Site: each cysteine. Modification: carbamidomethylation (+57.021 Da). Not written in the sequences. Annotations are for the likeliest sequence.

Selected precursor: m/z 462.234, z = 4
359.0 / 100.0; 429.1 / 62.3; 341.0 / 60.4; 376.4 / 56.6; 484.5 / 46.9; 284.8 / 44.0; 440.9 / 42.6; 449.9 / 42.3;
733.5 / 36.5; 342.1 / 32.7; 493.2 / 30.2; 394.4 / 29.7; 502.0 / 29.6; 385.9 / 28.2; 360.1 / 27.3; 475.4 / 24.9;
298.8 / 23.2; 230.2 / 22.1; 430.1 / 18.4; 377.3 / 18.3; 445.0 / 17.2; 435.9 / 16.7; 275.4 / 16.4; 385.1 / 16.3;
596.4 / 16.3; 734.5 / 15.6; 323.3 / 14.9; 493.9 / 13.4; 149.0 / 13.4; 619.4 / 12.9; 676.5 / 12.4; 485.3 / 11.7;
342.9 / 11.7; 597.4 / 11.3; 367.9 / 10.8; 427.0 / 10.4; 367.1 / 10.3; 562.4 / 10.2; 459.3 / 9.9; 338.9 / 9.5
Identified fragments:
- 275.4: y2 +KK
- 376.4: y3 +T
- 475.4: y4 +V
- 562.4: y5 +S
- 619.4: y6 +G
- 676.5: y7 +G
- 338.9: y7^2
- 733.5: y8 +G
- 459.3: b5
- 230.2: b5^2
- 596.4: b6 +H
- 298.8: b6^2
- 385.9: b8^2 +SS
- 449.9: b9^2 +Q
- 493.2: b10^2 +S
- 429.1: b14^3
- 440.9: b9-18^2
- 484.5: b10-18^2
- 377.3: y3 isotope
- 734.5: y8 isotope
Match: GRASSHSSQSQGGGSVTKK, probability 0.99
Modified residues: none
Chemical formula: C72H124N28O29
Theoretical neutral mass: 1844.9089 Da
Matched intensity: 52%
Protein's organism: Mus musculus
Observed mass: 1844.907 Da

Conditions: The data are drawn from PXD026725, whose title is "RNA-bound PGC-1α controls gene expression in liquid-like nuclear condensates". Taxonomy: Mus musculus. Proteins were digested with trypsin. Low-resolution MS/MS; allow 0.5 m/z on fragment masses.